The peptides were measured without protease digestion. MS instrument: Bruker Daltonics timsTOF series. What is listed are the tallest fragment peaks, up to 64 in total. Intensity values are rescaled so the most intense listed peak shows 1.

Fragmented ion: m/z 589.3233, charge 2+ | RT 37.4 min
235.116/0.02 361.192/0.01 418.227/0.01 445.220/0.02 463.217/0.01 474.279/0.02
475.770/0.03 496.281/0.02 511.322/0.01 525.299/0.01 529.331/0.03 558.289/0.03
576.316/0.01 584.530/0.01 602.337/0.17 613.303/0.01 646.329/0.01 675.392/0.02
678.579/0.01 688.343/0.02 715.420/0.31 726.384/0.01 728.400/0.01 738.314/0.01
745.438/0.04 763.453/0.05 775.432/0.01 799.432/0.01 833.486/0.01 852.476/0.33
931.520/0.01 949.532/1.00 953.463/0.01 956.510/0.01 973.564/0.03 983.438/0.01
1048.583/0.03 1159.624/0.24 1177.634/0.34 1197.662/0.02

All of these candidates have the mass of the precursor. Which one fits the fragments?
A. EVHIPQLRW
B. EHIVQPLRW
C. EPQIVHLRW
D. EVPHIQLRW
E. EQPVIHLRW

Final answer: D, EVPHIQLRW. Matching b and y ions: 7 for A, 4 for B, 4 for C, 10 for D and 4 for E.

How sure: confident
Marked peaks:
PH internal: 235.116
y2: 361.192
y6-NH3++: 418.227
b4-H2O: 445.220
b4: 463.217
y3: 474.279
b5-H2O: 558.289
b5: 576.316
y4: 602.337
y5: 715.420
PHIQLR internal: 745.438
b7-H2O: 799.432
y6: 852.476
y7: 949.532
b8-NH3: 956.510
b8: 973.564
y8: 1048.583
parent: 1177.634